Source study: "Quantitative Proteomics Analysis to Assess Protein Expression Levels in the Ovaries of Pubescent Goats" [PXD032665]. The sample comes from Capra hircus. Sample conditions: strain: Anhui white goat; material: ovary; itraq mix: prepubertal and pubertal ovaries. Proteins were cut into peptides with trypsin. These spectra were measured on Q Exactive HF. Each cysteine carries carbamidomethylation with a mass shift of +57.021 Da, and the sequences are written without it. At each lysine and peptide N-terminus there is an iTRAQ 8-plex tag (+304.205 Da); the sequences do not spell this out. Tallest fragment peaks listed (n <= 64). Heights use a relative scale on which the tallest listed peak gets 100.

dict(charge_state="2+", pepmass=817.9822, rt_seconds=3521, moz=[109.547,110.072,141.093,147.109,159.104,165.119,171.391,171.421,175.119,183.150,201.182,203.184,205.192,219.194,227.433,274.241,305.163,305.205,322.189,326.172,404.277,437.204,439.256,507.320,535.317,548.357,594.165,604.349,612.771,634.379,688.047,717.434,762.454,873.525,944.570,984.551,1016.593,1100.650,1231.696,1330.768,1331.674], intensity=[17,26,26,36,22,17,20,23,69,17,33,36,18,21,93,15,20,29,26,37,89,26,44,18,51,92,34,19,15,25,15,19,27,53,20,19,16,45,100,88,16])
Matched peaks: 175.119 y1+ | 322.189 y2+ | 548.357 y4+ | 873.525 y7+ | 1100.650 y9+ | 1231.696 y10+ | 404.277 b1+ | 535.317 b2+ | 634.379 b3+ | 762.454 b4+ | 305.163 y2-NH3+ | 984.551 y8-NH3+ | 507.320 a2+ | 326.172 PIN(+0.98) internal | 439.256 PIN(+0.98)L internal
Peptide: VMVQPIN(+0.98)LIFR - 0.98
Formula: C69[13C]7H127N18[15N]O18S
Calculated monoisotopic mass: 1633.9532 Da
Error: -2.1 ppm
Explained intensity: 50%
Bond coverage: 7 of 10
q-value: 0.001
Stretches of unproven order: P5-N7